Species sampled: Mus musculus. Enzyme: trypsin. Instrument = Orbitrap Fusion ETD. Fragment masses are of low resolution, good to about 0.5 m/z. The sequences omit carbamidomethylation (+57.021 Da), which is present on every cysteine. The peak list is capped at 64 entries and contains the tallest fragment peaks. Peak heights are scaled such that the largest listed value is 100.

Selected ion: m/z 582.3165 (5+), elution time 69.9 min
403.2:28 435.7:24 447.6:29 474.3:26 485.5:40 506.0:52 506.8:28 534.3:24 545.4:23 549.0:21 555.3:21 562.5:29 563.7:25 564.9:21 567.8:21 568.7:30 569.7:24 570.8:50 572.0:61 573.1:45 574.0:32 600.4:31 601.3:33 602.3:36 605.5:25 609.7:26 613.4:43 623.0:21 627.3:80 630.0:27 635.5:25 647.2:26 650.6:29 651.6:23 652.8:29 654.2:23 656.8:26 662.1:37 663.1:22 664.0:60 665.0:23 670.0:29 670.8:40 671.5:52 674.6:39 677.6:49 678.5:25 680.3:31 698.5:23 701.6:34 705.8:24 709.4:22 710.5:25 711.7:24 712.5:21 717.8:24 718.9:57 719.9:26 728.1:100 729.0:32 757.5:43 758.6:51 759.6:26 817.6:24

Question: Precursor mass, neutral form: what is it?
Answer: The value is 2906.546 Da, the product of (m/z − 1.00728) and 5.

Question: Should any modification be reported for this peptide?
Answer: Modifications to report: none.

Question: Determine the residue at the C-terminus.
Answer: Arginine, written R.

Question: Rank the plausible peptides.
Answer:
* LGKEETVLATVQALQTASHLSQQADLR, secure, 99%

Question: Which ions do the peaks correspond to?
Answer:
y3: 403.2
y4: 474.3
y5: 602.3
y7: 817.6
y13++: 728.1
y19+++: 680.3
b7: 757.5
b12++: 635.5
b13++: 670.8

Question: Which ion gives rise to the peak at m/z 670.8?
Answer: For m/z 670.8, the assignment is b13++: the first 13 residues (LGKEETVLATVQA), charge 2+.

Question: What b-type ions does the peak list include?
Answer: b7, b12 and b13.

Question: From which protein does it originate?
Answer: Dolichyl-diphosphooligosaccharide--protein glycosyltransferase subunit 2 (Rpn2, Q9DBG6), residues 152 to 178.